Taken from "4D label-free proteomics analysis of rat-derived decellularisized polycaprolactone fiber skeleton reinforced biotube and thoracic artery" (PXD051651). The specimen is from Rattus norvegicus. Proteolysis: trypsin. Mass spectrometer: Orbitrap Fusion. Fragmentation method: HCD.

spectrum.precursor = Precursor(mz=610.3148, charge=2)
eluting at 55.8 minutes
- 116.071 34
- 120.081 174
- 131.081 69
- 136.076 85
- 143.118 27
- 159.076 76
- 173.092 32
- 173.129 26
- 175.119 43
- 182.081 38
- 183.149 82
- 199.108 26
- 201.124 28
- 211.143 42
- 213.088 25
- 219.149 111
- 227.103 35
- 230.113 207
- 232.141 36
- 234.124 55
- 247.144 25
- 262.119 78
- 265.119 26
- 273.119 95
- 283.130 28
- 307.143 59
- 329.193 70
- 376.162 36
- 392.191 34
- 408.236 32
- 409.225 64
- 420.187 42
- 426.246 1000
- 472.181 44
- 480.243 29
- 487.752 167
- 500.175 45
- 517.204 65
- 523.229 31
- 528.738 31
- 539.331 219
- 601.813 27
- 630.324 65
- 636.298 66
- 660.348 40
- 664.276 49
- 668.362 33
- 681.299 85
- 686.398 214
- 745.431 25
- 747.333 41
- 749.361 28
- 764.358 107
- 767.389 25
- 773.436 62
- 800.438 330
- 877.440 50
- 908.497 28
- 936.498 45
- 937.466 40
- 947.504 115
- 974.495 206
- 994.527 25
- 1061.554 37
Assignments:
120.081: immonium F
131.081: a2
159.076: b2
175.119: y1
183.149: IP-28 internal
211.143: IP internal
232.141: y2
234.124: NF-28 internal
262.119: NF internal
273.119: b3
329.193: y3
376.162: NFN internal
392.191: a4
408.236: y4-18
420.187: b4
426.246: y4
517.204: b5-17
523.229: NFNF internal
539.331: y5
664.276: b6-17
681.299: b6
686.398: y6
800.438: y7
947.504: y8
1061.554: y9
Potential peptides:
1) SANFNFIPPGR (very strong)
Elemental formula: C56H82N16O15
Error: +0.4 ppm
Matched intensity: 60%
Bond coverage: 9 of 10
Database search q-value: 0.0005
Precursor neutral mass: 1218.615 Da
Specificity: one end was not made by the enzyme
Order taken from the database: S1-A2